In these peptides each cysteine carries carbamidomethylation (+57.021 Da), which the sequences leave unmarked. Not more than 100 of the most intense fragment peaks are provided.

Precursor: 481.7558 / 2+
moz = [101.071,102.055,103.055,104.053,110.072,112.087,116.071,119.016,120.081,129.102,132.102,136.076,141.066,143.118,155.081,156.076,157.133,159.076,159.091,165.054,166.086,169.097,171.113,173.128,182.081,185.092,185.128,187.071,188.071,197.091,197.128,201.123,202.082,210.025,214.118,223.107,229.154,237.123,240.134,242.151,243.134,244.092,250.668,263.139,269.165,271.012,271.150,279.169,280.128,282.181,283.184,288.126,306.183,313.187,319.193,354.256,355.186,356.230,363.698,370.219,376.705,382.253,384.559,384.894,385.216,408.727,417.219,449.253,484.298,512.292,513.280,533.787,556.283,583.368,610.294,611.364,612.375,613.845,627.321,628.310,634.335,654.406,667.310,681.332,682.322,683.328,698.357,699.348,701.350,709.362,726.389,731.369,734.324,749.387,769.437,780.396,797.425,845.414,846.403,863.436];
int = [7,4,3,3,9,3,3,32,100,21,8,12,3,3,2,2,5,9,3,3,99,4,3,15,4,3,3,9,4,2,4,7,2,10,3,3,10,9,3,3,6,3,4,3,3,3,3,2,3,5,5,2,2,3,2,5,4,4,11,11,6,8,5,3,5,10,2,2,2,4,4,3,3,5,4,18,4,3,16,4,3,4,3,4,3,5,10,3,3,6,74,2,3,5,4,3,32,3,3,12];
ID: VNRLQDAF
Certainty: 99%
Chemical formula: C42H67N13O13 | Theoretical neutral mass: 961.4981 Da | Precursor error: -1.1 ppm | Explained intensity: 54% | Backbone bonds with an ion: 6 of 7 | Stretches of unproven order: L4-Q5
Peak assignments:
- 120.081: Imm-F
- 166.086: y1
- 726.389: b6
- 797.425: b7
- 611.364: b5
- 863.436: y7
- 363.698: b6^2
- 370.219: b3
- 187.071: internal DA
- 237.123: y2
- 159.076: internal DA-CO
- 101.071: Imm-Q
- 709.362: b6-NH3
- 749.387: y6
- 583.368: a5
- 512.292: internal NRLQ
- 355.186: b6-NH3^2
- 513.280: internal RLQD
- 214.118: b2
- 780.396: b7-NH3
- 846.403: y7-NH3
- 242.151: internal LQ
- 112.087: Imm-R-NH3
- 244.092: internal QD
- 271.150: internal NR
- 197.091: b2-NH3
- 306.183: b5^2

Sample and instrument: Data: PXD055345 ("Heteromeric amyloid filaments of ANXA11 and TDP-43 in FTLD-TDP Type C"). Source organism: Homo sapiens. The sample: material: prefrontal cortex, sarkosyl-insoluble filament extract; clinical group: FTLD-TDP type C; extract: sarkosyl-insoluble, chymotrypsin digest; fraction: 1. Protein cleavage by chymotrypsin. Fragmentation: HCD; instrument: Q Exactive Plus.